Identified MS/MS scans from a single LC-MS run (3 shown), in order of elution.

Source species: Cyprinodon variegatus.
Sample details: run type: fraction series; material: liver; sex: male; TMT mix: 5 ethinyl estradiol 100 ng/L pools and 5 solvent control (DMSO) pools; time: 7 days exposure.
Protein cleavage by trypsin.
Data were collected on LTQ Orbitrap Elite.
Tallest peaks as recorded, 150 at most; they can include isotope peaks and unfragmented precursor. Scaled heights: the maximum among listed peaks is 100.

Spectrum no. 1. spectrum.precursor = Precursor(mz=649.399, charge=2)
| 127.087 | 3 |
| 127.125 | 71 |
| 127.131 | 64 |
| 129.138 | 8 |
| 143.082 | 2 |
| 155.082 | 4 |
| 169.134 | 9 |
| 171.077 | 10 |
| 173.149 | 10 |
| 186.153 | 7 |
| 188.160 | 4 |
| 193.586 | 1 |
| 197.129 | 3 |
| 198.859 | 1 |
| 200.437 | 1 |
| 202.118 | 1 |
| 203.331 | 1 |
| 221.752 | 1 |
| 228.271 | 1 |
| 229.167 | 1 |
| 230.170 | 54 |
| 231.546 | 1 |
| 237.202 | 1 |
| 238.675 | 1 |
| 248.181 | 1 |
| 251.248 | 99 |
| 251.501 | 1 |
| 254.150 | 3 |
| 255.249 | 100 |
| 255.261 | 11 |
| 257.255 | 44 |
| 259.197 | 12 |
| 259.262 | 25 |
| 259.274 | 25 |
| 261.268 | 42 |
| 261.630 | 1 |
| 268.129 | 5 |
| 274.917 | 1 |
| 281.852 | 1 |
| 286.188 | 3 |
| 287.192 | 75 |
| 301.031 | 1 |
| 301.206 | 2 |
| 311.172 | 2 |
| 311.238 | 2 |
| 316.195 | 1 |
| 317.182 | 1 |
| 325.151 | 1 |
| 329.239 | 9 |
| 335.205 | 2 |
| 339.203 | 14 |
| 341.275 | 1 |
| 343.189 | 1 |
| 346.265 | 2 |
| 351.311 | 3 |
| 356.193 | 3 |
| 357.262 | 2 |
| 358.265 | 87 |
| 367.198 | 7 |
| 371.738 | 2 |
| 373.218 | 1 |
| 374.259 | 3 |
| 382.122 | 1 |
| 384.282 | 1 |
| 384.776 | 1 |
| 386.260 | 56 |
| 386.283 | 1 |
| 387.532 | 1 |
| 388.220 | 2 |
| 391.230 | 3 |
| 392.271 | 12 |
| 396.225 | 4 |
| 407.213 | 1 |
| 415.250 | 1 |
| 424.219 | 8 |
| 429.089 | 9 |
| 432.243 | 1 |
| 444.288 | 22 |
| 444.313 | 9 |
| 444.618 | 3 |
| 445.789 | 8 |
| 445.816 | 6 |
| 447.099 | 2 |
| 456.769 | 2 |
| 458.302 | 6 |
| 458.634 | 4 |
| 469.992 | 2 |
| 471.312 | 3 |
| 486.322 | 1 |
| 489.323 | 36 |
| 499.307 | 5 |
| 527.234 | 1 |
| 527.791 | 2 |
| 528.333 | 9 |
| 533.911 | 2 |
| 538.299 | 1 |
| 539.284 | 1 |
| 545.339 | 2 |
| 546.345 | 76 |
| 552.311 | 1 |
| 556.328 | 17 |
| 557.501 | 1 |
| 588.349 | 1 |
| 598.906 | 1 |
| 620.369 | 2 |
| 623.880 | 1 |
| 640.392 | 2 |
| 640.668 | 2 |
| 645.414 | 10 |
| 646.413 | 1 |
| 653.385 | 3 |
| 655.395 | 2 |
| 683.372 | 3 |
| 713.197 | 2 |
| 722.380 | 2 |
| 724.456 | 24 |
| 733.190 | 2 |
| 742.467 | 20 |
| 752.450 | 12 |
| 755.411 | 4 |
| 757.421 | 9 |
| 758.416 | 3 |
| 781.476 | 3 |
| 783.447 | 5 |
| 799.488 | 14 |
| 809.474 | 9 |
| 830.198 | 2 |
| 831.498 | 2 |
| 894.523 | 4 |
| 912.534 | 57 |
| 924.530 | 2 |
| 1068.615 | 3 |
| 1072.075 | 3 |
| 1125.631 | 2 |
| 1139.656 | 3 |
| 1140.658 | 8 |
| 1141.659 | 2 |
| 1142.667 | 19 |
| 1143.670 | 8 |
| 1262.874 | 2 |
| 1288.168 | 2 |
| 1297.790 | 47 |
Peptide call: (tmt)-GVP(ox)GPVGP(ox)K(tmt) [90%]
Matched peaks: 127.13: reporter ion, 127.13: reporter ion, 129.14: reporter ion, 230.17: cleaved tag, 254.15: int(GPV), 259.20: a1, 268.13: int(P(ox)GP), 287.19: b1, 311.17: int(GPVG), 358.27: a2, 367.20: int(VP(ox)GP), 371.74: y5 2+, 386.26: b2, 424.22: int(P(ox)GPVG), 456.77: y7 2+, 471.31: a3, 489.32: y2, 499.31: b3, 528.33: y3-H2O, 546.35: y3, 556.33: b4, 640.39: parent-H2O 2+, 645.41: y4, 646.41: y4 M+1, 653.39: b5, 724.46: a6, 742.47: y5, 752.45: b6, 781.48: a7, 799.49: y6, 809.47: b7, 912.53: y7, 1297.79: parent

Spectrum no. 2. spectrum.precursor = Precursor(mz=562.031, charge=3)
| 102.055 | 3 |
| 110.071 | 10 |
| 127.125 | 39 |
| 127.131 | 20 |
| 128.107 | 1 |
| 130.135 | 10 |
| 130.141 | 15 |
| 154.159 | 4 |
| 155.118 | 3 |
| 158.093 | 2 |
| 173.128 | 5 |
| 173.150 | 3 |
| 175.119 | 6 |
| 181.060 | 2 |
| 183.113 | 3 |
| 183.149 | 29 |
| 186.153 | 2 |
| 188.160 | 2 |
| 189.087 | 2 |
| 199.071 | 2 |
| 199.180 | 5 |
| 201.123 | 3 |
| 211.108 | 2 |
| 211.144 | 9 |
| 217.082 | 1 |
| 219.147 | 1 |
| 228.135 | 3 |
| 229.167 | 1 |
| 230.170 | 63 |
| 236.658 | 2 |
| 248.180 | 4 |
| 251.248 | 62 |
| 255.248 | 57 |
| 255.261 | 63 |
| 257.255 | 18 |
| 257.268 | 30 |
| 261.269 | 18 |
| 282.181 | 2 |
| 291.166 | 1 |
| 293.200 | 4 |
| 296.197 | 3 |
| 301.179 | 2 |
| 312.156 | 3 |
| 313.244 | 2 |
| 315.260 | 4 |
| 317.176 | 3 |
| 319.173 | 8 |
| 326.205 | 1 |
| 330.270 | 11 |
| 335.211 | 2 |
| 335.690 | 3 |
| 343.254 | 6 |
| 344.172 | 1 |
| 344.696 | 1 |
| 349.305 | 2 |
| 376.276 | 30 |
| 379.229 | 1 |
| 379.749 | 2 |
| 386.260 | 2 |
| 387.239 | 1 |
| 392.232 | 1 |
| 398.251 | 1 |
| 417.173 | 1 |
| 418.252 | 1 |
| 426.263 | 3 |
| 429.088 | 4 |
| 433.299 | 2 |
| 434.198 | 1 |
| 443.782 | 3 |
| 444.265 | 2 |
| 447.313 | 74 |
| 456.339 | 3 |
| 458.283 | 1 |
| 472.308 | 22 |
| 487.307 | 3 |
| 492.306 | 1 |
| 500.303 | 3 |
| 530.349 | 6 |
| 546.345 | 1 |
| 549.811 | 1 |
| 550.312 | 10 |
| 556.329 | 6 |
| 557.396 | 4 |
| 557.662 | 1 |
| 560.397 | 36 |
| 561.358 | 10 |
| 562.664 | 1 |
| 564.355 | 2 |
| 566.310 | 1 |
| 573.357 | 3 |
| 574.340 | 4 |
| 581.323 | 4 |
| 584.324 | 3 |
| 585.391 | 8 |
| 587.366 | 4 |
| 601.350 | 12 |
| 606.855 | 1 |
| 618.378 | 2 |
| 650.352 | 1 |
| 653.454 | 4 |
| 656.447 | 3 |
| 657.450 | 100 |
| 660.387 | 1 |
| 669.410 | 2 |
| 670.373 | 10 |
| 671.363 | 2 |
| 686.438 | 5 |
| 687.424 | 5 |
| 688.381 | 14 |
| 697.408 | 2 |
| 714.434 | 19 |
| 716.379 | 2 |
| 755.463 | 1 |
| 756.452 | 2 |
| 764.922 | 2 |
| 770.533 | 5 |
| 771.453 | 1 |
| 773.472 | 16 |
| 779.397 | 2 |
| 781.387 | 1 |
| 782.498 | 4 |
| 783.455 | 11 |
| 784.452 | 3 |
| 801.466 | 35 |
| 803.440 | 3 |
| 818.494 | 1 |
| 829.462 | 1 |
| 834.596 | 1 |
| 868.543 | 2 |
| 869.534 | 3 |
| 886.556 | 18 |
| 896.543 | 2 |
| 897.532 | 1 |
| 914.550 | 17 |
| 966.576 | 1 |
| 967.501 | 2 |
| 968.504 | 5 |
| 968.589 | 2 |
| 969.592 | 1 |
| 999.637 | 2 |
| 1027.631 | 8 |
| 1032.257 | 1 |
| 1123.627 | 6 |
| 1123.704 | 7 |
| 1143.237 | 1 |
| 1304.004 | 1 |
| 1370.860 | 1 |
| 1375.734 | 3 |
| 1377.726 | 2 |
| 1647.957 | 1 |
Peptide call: INK(tmt)ESLLPIAK(tmt) [99%]
Matched peaks: 102.06: imm E, 127.13: reporter ion, 127.13: reporter ion, 130.14: reporter ion, 130.14: reporter ion, 211.11: b2-NH3, 228.14: b2, 230.17: cleaved tag, 282.18: int(PIA), 293.20: b3 2+, 376.28: y1, 392.23: b5-H2O 2+, 447.31: y2, 556.33: int(K(tmt)ES-H2O), 557.40: a3, 560.40: y3, 574.34: int(K(tmt)ES), 585.39: b3, 601.35: int(NK(tmt)E), 657.45: y4, 686.44: a4, 687.42: int(K(tmt)ESL), 688.38: int(NK(tmt)ES), 697.41: b4-NH3, 714.43: b4, 770.53: y5, 773.47: a5, 783.46: b5-H2O, 784.45: b5-H2O M+1, 801.47: b5, 886.56: a6, 896.54: b6-H2O, 897.53: b6-NH3, 914.55: b6, 999.64: a7, 1027.63: b7

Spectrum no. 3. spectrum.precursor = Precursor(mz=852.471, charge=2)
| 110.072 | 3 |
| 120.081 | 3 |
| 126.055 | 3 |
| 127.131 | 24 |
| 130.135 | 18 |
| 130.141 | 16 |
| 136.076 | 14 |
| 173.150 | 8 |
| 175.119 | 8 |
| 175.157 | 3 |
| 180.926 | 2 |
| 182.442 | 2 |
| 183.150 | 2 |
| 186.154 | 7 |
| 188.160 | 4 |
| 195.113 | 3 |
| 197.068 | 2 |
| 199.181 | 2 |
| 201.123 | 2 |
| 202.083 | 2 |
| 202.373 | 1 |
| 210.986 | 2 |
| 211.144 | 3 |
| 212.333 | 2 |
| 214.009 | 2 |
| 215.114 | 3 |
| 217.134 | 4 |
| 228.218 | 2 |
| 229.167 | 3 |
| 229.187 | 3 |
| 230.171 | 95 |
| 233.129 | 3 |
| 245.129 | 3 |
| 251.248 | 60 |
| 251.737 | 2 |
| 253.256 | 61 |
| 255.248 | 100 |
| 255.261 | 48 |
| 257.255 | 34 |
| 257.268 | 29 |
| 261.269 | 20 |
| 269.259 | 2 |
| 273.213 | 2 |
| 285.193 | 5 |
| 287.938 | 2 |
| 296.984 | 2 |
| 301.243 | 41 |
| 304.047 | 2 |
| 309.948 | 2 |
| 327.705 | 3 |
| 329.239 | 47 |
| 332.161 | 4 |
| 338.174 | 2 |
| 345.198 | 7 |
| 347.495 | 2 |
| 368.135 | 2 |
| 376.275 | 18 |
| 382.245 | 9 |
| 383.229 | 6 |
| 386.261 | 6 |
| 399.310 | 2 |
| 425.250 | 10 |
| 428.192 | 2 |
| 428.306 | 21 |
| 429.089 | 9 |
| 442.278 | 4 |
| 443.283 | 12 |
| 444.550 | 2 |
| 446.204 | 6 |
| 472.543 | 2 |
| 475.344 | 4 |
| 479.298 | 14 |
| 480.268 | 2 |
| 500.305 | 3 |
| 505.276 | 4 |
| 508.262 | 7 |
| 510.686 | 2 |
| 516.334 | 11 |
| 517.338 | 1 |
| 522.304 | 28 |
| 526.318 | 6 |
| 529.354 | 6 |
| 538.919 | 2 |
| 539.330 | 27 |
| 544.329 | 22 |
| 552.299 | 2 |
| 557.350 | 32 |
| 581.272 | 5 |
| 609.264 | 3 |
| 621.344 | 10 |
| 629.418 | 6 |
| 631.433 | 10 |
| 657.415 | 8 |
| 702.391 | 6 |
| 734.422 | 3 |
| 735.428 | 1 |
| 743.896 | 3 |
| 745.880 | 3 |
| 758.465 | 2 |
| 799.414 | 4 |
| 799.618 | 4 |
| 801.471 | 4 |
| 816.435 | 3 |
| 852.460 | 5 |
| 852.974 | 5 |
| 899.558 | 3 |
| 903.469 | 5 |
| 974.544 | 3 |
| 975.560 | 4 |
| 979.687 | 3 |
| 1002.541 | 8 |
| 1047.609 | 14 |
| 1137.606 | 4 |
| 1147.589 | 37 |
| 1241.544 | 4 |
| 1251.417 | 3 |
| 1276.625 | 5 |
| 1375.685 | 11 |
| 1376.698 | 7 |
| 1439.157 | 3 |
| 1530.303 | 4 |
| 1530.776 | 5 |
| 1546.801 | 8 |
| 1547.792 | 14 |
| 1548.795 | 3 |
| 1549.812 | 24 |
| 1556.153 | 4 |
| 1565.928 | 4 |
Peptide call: (tmt)-VVEPFSNYPPLGR [99%]
Matched peaks: 120.08: imm F, 127.13: reporter ion, 130.14: reporter ion, 130.14: reporter ion, 136.08: imm Y, 175.12: y1, 215.11: y2-NH3, 230.17: cleaved tag, 301.24: a1, 329.24: b1, 332.16: int(PFS), 425.25: y4-NH3, 428.31: b2, 442.28: y4, 446.20: int(PFSN), 522.30: y5-NH3, 529.35: a3, 539.33: y5, 557.35: b3, 609.26: int(PFSNY), 702.39: y6, 799.41: y7-NH3, 801.47: b5, 816.44: y7, 903.47: y8, 974.54: a7, 1002.54: b7, 1147.59: y10, 1276.63: y11